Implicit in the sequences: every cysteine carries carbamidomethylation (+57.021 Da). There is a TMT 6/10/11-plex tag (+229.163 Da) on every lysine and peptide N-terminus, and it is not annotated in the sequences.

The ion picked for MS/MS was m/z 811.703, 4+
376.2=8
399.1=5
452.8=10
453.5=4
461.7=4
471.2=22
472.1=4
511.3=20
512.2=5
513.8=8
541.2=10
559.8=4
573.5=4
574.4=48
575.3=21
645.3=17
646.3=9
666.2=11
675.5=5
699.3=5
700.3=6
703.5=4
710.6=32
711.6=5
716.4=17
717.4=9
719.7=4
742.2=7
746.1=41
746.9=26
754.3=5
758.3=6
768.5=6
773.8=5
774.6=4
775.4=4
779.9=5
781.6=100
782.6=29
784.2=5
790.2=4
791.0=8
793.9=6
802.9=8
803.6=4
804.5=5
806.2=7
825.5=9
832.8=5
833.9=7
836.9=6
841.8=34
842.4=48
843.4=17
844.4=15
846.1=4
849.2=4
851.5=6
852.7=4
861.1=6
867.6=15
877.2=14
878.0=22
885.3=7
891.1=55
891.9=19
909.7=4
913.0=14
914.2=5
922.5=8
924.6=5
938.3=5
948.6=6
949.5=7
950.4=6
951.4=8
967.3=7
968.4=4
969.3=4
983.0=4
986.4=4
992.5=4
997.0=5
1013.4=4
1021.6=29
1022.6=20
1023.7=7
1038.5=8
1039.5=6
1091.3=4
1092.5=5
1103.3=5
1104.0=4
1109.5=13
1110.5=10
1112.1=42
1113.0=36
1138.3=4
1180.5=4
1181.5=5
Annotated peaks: 376.2 [y1] | 471.2 [b3] | 472.1 [b3 13C] | 511.3 [b9 2+] | 513.8 [y9 2+] | 574.4 [y3] | 575.3 [y3 13C] | 645.3 [y4] | 646.3 [y4 13C] | 716.4 [y5] | 717.4 [y5 13C] | 746.1 [b14 2+] | 781.6 [b15 2+] | 842.4 [y15 2+] | 913.0 [y17 2+] | 922.5 [b8] | 1021.6 [b9] | 1022.6 [b9 13C] | 1109.5 [b21 2+] | 1112.1 [y21 2+]
Rank 1: AAVPPGTVVPTEAAAPTEVTEGPGVAAPTK, secure, 99%
Modifications: only the fixed ones
Formula: C139[13C]8H241N33[15N]2O46
Intensity explained: 42%
Bond coverage: 11 of 29
Protein's organism: Homo sapiens
Observed mass: 3242.783 Da

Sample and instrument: Origin (species): Homo sapiens. The protease used was trypsin. Instrument and fragmentation method: Orbitrap Fusion, CID. Fragment m/z values are accurate only to about 0.5.